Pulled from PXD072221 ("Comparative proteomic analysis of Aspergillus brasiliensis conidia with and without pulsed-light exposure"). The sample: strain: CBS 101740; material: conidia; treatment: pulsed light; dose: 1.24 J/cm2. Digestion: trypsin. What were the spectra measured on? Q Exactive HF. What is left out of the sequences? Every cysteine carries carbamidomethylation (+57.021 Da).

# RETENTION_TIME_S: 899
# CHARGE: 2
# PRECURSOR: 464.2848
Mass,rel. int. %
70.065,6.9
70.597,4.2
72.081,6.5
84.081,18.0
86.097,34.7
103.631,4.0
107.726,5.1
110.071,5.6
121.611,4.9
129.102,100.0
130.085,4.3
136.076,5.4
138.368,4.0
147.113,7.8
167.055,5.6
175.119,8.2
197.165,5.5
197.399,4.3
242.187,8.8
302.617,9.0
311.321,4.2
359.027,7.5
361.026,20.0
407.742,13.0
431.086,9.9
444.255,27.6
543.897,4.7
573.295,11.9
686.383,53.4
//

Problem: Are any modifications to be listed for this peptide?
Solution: No reportable modification.

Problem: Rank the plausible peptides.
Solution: LKLEPTAR 99%

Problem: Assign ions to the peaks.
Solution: 175.119 (y1), 444.255 (y4), 573.295 (y5), 686.383 (y6), 407.742 (y7(2+)), 242.187 (b2), 70.065 (imm(P)), 84.081 (imm(K-17)), 86.097 (imm(L/I))

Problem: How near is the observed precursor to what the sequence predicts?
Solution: The calculated value is m/z 464.2847, and the resulting error is +0.1 ppm.